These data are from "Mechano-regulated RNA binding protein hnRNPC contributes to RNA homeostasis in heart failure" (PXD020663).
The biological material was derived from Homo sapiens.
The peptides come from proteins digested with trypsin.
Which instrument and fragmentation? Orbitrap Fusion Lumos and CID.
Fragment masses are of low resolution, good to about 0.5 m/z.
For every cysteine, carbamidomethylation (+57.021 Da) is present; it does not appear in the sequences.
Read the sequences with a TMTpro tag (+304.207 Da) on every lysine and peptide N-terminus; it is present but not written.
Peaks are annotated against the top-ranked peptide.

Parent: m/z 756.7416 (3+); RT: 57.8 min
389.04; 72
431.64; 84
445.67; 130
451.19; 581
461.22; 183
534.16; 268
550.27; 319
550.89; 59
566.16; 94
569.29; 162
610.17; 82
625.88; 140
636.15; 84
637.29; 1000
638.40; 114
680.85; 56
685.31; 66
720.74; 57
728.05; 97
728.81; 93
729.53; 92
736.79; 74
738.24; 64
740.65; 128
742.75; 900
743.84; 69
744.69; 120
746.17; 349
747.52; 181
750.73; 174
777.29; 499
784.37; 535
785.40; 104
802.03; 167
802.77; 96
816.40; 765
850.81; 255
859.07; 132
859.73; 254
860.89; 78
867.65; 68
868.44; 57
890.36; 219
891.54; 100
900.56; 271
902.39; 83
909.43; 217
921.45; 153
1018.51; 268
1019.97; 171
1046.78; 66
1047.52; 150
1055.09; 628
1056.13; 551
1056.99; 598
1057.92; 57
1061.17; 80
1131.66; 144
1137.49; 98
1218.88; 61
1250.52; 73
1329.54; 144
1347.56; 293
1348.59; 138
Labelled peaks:
* 389.04 = b4++
* 445.67 = b5++
* 451.19 = y1
* 461.22 = y5++
* 534.16 = b2
* 550.27 = y2
* 566.16 = b7++
* 569.29 = y7++
* 610.17 = b8++
* 625.88 = y8++
* 637.29 = y3
* 638.40 = y3 13C
* 680.85 = y9-H2O++
* 742.75 = b10++
* 746.17 = y10++
* 750.73 = parent-H2O+++
* 777.29 = b4
* 784.37 = y4
* 785.40 = y4 13C
* 816.40 = b11++
* 850.81 = b12-H2O++
* 859.73 = b12++
* 890.36 = b5
* 891.54 = b5 13C
* 900.56 = b13-H2O++
* 909.43 = b13++
* 921.45 = y5
* 1018.51 = b6
* 1137.49 = y7
* 1250.52 = y8
* 1329.54 = b9-H2O
* 1347.56 = b9
* 1348.59 = b9 13C
Proposed sequence: NDQDIQLSEHFSVK
Confidence: confident, 99%
Lower-ranked matches: nothing close
Modifications: only the fixed ones
Elemental formula: C87[13C]14H160N22[15N]4O32
Explained intensity: 67%
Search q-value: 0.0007
Taxon: Homo sapiens
Measured neutral mass: 2267.203 Da
Residues the ladder does not order: N1-D2, Q3-D4